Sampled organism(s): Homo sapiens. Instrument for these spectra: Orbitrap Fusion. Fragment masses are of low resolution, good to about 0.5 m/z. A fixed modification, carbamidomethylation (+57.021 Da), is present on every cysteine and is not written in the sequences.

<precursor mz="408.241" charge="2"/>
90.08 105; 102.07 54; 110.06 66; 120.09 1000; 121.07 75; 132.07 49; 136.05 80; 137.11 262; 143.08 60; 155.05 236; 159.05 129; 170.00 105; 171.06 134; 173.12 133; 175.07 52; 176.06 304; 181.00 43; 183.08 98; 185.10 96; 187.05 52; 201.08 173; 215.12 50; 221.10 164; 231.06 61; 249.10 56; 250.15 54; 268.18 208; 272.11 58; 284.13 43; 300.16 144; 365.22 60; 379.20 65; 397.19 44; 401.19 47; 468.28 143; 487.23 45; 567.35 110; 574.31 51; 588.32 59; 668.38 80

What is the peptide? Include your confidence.
  FTVAELK(+8) - high

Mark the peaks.
137.11: y1-H2O
155.05: y1
221.10: a2
231.06: b2-H2O
249.10: b2
268.18: y2
284.13: y5++
379.20: y3-H2O
397.19: y3
401.19: b4-H2O
468.28: y4
567.35: y5
668.38: y6